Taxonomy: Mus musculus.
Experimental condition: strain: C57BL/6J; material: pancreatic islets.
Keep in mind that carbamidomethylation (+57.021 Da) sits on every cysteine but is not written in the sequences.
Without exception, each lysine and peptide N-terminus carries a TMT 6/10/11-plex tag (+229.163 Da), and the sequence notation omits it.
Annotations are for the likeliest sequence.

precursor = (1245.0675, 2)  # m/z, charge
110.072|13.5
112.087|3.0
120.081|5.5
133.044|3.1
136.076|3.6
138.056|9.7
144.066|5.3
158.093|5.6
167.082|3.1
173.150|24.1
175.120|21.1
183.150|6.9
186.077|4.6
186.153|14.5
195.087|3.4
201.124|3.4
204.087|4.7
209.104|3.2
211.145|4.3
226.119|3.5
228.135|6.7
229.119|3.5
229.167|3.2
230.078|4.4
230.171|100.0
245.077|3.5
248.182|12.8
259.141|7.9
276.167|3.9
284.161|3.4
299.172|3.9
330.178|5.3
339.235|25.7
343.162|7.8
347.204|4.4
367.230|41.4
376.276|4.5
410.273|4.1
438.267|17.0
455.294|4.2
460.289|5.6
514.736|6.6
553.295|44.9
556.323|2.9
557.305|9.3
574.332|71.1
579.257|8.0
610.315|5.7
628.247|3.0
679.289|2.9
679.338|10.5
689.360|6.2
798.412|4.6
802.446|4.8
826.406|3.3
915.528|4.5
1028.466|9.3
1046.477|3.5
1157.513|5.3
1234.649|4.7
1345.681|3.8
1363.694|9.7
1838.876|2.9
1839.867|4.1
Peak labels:
* 175.120 = y1
* 276.167 = y2
* 347.204 = y3
* 460.289 = y4
* 574.332 = y5
* 689.360 = y6
* 802.446 = y7
* 915.528 = y8
* 1234.649 = y11
* 1363.694 = y12
* 367.230 = b1
* 438.267 = b2
* 553.295 = b3
* 610.315 = b4
* 158.093 = y1-NH3
* 259.141 = y2-NH3
* 330.178 = y3-NH3
* 556.323 = y5-H2O
* 557.305 = y5-NH3
* 1345.681 = y12-H2O
* 1838.876 = y17-H3PO4
* 679.338 = b5-H3PO4
* 826.406 = b6-H3PO4
* 1028.466 = b8-H3PO4
* 1157.513 = b9-H3PO4
* 339.235 = a1
* 410.273 = a2
* 201.124 = int. LD-CO
* 228.135 = int. NL
* 229.119 = int. LD
* 230.078 = int. DN
* 245.077 = int. DE
* 299.172 = int. NLA
* 343.162 = int. LDN
* 110.072 = H immonium
* 112.087 = R-NH3 immonium
* 120.081 = F immonium
* 230.171 = cleaved tag
* 1839.867 = y17-H3PO4 13C
Peptide matches:
- HADGS[Phospho]FSDEMSTILDNLATR (confidence 60%)
- HADGSFS[Phospho]DEMSTILDNLATR (confidence 40%)
Protein match: Pro-glucagon (Gcg, P55095)
Location: 146-165
Taxon: Mus musculus